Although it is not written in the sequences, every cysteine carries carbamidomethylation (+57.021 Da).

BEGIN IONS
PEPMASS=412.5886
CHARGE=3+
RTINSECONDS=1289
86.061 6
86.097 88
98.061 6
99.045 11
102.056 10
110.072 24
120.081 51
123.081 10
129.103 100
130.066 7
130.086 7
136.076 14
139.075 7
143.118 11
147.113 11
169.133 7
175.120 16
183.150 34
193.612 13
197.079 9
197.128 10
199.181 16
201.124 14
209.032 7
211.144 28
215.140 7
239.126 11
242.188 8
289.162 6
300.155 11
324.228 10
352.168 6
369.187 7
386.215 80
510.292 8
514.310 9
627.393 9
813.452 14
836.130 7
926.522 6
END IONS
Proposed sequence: VPLLADLKPGGR
Match confidence: high
Chemical formula: C56H98N16O15
Calculated mass: 1234.7398 Da
Cleavages seen: 7 of 11
From protein: Dihydroxy-acid dehydratase (ilvD, A0A0K2GGT9)
Protein positions: 303-314
Species: Nitrospira moscoviensis
Ions assigned: 86.097 L/I immonium, 169.133 a2, 175.120 y1, 193.612 y4²⁺, 197.128 b2, 289.162 y3, 300.155 internal LAD, 324.228 internal PLL, 369.187 y4-NH3, 386.215 y4, 510.292 internal PLLAD, 514.310 y5, 627.393 y6, 813.452 y8

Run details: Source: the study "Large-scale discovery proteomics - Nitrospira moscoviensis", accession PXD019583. Sample origin: Nitrospira moscoviensis. Digestion of the proteins employed trypsin. The instrument in this experiment was Q Exactive.